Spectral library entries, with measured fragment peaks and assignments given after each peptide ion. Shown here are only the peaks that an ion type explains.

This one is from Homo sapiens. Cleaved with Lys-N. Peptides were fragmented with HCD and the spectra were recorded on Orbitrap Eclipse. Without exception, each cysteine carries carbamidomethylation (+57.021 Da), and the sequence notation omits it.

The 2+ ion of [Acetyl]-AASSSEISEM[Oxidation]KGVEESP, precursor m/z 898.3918
185.092  851 b2
203.102  999 y2
244.127  154 a3
254.113  376 b3-H2O
272.123  448 b3
341.145  958 b4-H2O
359.152  267 b4
428.176  326 b5-H2O
557.220  596 b6-H2O
575.232  382 b6
806.363  256 y15²⁺
1108.464  342 y10
1236.526  208 b12
1335.605  361 b13
Confidence: 90%